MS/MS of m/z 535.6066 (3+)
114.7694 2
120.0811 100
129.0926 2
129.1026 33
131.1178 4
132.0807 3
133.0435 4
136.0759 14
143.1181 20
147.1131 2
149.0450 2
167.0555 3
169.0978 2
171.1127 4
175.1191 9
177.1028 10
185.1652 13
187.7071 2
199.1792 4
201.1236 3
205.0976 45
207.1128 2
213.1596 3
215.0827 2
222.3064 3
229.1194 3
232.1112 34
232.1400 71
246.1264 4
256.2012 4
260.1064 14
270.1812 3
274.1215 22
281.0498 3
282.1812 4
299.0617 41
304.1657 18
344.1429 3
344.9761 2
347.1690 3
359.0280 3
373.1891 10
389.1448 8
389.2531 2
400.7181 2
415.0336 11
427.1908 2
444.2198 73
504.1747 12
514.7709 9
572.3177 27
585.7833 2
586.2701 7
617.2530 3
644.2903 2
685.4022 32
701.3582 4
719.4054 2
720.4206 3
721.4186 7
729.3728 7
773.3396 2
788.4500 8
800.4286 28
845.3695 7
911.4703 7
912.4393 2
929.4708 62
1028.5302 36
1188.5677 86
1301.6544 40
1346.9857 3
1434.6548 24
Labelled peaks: 175.1191 (y1); 232.1400 (y2); 347.1690 (y3); 444.2198 (y4); 572.3177 (y5); 685.4022 (y6); 800.4286 (y7); 400.7181 (y7++); 929.4708 (y8); 1028.5302 (y9); 514.7709 (y9++); 1188.5677 (y10); 1301.6544 (y11); 729.3728 (y13++); 205.0976 (b2); 304.1657 (b3); 427.1908 (y4-NH3); 911.4703 (y8-H2O); 912.4393 (y8-NH3); 585.7833 (y10-H2O++); 586.2701 (y10-NH3++); 177.1028 (a2); 185.1652 (int VI-CO); 201.1236 (int VE-CO); 213.1596 (int VI); 229.1194 (int VE); 232.1112 (int C[Carbamidomethyl]V-CO); 246.1264 (int IC[Carbamidomethyl]-CO); 260.1064 (int C[Carbamidomethyl]V); 270.1812 (int GVI); 274.1215 (int IC[Carbamidomethyl]); 344.1429 (int VED); 373.1891 (int VIC[Carbamidomethyl]); 504.1747 (int C[Carbamidomethyl]VED); 120.0811 (immonium F); 133.0435 (immonium C(cam))
Top candidate: FGVIC[Carbamidomethyl]VEDLKPDGR
Posterior probability: 99%
Formula: C70H113N19O22S
Cleavages seen: 13 of 13
Source protein: E3 ubiquitin-protein ligase (BJF96_g7077, A0A2J8E5W7)
Residues the ladder does not order: none

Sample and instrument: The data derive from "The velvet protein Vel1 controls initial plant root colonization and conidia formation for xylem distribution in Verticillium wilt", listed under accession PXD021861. Species sampled: Verticillium dahliae JR2. The sample: strain: JR2; material: mycelium; medium: potato dextrose medium; time: 72 h growth; extract: GFP-Trap affinity pull-down. The digesting enzyme was trypsin. The measurements were made on Q Exactive HF. Processing: isotope clusters collapsed and converted to charge 1; other peaks left as measured.